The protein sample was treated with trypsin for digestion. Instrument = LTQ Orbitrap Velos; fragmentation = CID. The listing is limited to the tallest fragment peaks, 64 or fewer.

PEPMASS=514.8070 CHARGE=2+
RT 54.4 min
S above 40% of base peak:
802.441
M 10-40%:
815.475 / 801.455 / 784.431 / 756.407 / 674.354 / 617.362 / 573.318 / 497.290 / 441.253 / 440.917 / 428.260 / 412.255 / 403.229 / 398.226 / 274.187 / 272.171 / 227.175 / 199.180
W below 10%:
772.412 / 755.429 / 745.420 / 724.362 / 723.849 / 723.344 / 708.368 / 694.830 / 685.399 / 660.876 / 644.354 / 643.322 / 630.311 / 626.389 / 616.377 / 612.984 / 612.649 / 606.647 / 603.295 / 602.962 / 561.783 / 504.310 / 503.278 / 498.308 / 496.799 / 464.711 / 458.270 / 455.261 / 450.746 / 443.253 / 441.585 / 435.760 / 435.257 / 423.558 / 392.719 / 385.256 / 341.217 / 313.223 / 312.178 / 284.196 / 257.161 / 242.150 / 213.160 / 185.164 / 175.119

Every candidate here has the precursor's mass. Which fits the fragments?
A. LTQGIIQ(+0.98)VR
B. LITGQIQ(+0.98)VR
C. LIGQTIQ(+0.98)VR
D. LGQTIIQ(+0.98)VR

C.

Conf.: 0.95
Interpreted peaks:
175.119: y(1)
199.180: a(2)
227.175: b(2)
257.161: y(2)-NH3
274.187: y(2)
284.196: b(3)
392.719: y(7)-H2O²⁺
403.229: y(3)
412.255: b(4)
443.253: int. TIQ(+0.98)V
458.270: y(8)²⁺
617.362: y(5)
626.389: b(6)
745.420: y(6)
755.429: b(7)
784.431: y(7)-H2O
802.441: y(7)